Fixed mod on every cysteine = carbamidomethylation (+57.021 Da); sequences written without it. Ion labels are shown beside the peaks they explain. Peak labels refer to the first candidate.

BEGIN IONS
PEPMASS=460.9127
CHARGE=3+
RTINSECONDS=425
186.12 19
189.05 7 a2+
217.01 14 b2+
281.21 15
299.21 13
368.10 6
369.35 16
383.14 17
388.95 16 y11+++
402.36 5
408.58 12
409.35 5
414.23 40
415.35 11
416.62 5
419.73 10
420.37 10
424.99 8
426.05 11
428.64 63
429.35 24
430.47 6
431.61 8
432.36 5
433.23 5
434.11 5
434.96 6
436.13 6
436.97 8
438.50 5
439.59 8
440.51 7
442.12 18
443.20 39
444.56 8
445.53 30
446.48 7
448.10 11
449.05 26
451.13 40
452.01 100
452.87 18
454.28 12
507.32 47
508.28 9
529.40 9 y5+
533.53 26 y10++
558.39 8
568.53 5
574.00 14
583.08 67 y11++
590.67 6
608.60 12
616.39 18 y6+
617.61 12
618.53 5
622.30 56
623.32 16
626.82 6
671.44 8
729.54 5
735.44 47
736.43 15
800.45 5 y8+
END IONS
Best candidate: SEVHKAISAHSSK (prob. 0.99)
Mods: none; Molecular formula: C58H97N19O20; Precursor mass error: +0.4 ppm; Cleavages seen: 5 of 12; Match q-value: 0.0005; Protein match: Uncharacterized protein YpbS (ypbS, P54160); Position in protein: 2-14; Measured neutral mass: 1379.716 Da

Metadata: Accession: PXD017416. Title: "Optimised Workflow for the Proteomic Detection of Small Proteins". Sample source (organism): Bacillus subtilis subsp. subtilis str. 168. Proteolytic enzyme: trypsin. These are CID spectra. MS2 resolution: low (0.5 m/z tolerance).